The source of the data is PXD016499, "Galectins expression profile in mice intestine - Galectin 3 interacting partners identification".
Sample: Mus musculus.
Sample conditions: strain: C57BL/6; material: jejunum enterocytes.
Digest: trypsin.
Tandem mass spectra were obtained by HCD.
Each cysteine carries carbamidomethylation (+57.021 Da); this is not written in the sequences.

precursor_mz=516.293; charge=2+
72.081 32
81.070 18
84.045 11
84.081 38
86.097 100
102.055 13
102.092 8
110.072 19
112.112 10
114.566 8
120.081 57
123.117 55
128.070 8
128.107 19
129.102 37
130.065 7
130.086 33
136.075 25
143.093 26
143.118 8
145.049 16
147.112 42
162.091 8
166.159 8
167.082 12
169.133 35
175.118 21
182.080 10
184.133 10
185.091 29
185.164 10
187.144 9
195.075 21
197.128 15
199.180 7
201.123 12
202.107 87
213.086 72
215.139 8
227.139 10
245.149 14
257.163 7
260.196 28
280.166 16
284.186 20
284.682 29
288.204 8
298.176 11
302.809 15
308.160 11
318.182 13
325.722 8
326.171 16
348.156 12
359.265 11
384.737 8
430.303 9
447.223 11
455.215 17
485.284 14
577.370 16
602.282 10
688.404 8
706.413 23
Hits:
#1 [Delta:H(2)C(2)]-EGLEFAVIK, probable
Modifications: an acetaldehyde adduct on the N-terminus; Monoisotopic mass: 1030.5699 Da; Explained intensity: 53%; Bonds covered: 7 of 8; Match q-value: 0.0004; Species: Mus musculus; Measured neutral mass: 1030.571 Da; Residues the ladder does not order: E1-G2
Explained peaks:
immonium L/I	86.097
b2+	213.086
immonium F	120.081
y1+	147.112
immonium K-NH3	84.081
y1-H2O+	129.102
y1-NH3+	130.086
immonium V	72.081
a2+	185.091
y2+	260.196
y6+	706.413
b2-H2O+	195.075
b4+	455.215
y5+	577.370
b3+	326.171
internal-FAV	318.182
immonium E	102.055
internal-EFA	348.156
b3-H2O+	308.160
internal-GLEF	447.223
y3+	359.265
a3+	298.176
immonium E-H2O	84.045
b5+	602.282
y4+	430.303
a1+	128.070
y6-H2O+	688.404